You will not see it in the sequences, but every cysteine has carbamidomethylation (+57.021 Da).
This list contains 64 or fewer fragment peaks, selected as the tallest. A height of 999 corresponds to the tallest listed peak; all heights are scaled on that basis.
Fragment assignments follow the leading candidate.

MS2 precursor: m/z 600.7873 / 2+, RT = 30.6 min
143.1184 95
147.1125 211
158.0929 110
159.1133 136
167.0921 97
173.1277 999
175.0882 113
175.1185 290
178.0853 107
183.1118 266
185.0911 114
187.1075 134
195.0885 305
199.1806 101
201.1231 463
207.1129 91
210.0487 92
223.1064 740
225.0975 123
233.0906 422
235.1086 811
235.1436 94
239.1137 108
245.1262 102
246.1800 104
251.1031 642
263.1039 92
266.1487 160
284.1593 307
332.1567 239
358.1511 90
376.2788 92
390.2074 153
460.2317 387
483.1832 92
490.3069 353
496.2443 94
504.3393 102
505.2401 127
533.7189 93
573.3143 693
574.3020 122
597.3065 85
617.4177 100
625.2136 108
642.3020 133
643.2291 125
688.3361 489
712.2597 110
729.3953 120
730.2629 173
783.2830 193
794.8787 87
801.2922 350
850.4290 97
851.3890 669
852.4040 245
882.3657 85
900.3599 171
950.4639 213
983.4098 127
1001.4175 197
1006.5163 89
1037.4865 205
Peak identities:
* 175.1185 = y1 +R
* 460.2317 = y4 +GNN
* 573.3143 = y5 +L
* 688.3361 = y6 +D
* 851.3890 = y7 +Y
* 950.4639 = y8 +V
* 1037.4865 = y9 +S
* 251.1031 = b2 +YS
* 158.0929 = y1-NH3
* 233.0906 = b2-H2O
* 332.1567 = b3-H2O
* 223.1064 = a2
Best candidate: YSVYDLGNNR (0.99)
Precursor mass error: +2.5 ppm
Share of listed intensity explained: 36%
Bonds covered: 7 of 9
Organism: Homo sapiens
Precursor neutral mass: 1199.560 Da

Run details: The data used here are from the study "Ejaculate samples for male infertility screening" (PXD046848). The sample was obtained from Homo sapiens. The protein sample was treated with trypsin for digestion. Source instrument: Q Exactive HF.